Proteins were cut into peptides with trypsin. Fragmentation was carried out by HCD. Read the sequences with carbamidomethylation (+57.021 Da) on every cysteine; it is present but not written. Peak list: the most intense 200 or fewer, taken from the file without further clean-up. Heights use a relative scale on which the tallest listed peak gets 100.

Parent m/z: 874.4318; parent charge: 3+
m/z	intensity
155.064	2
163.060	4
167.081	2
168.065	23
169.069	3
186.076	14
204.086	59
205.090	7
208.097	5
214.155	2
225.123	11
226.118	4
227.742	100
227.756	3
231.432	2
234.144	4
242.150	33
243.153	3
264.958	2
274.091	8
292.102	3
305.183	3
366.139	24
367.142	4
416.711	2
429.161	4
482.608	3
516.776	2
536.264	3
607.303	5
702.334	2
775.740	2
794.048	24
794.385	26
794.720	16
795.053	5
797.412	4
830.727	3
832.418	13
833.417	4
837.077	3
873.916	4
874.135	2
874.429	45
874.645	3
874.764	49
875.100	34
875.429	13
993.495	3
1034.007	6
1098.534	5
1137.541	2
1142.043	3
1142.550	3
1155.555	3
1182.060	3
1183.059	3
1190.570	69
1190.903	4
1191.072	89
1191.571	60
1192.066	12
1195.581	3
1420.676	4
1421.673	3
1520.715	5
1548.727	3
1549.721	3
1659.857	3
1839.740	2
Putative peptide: IQPSEDIVRPENGPEQPQAGSSASK 90%
Mods: none | Elemental formula: C109H177N33O42 | Theoretical neutral mass: 2620.2729 Da | Precursor mass error: +0.3 ppm | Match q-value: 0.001 | Order not fixed by the main ion series: I1-Q2, D6-Q16, P17-Q18, G20-S22, S24-K25
Ions assigned:
| m/z | ion |
|---|---|
| 1191.07 | y(23)^2 M+1 |
| 1190.57 | y(23)^2 |
| 1191.57 | y(23)^2 M+2 |
| 874.76 | precursor^3 M+1 |
| 874.43 | precursor^3 |
| 875.10 | precursor^3 M+2 |
| 242.15 | b(2) |
| 794.39 | y(23)^3 M+1 |
| 794.05 | y(23)^3 |
| 794.72 | y(23)^3 M+2 |
| 875.43 | precursor^3 M+3 |
| 832.42 | y(9) |
| 1192.07 | y(23)^2 M+3 |
| 225.12 | b(2)-NH3 |
| 1034.01 | y(20)^2 |
| 1098.53 | y(21)^2 |
| 795.05 | y(23)^3 M+3 |
| 607.30 | y(7) |
| 833.42 | y(9) M+1 |
| 234.14 | y(2) |
| 429.16 | PSED internal |
| 1182.06 | y(23)-NH3^2 |
| 536.26 | y(6) |
| 1142.04 | y(22)^2 |
| 243.15 | b(2) M+1 |
| 1142.55 | y(22)^2 M+1 |
| 305.18 | y(3) |
| 416.71 | y(9)^2 |
| 214.16 | a(2) |